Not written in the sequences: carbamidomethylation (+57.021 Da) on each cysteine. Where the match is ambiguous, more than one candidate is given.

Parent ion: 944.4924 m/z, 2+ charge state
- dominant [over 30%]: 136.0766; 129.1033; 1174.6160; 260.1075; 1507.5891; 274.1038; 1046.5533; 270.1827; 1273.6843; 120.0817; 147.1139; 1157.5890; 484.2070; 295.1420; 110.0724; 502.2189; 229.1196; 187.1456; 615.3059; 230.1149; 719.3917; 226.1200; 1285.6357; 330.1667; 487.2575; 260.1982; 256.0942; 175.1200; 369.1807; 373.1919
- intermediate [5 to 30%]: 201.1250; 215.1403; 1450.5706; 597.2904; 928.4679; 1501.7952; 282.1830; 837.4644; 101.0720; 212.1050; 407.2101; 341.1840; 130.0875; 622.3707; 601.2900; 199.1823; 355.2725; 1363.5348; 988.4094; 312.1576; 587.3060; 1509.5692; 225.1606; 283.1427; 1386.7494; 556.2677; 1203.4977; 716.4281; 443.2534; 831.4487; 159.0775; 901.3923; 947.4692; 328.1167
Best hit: GDTLDLVQTNDQNTLLK (0.99)
Mass error: +6.2 ppm
Explained intensity: 44%
Bonds covered: 10 of 16
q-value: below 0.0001
Source protein: Nucleoporin (CAALFM_CR00230WA, A0A1D8PRM4)
Position in protein: 1183-1199
Organism: Candida albicans
Marked peaks:
Q immonium: 101.0720
y1-H2O: 129.1033
y1-NH3: 130.0875
y1: 147.1139
b3-H2O: 256.0942
y2: 260.1982
b3: 274.1038
int(DTL-H2O): 312.1576
int(DTL): 330.1667
y3-H2O: 355.2725
b4-H2O: 369.1807
int(TLDL): 443.2534
b5-H2O: 484.2070
b5: 502.2189
a6: 587.3060
b6-H2O: 597.2904
b6: 615.3059
y6: 716.4281
y7: 831.4487
y8-NH3: 928.4679
y9: 1046.5533
y10-NH3: 1157.5890
y10: 1174.6160
y11: 1273.6843
y12: 1386.7494
y13: 1501.7952

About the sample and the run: Sample from Candida albicans. Sample conditions: material: isolated mitochondria; extract: FASP trypsin digest. Peptides were produced with trypsin as the protease. Spectra were recorded on LTQ Orbitrap Elite using HCD fragmentation.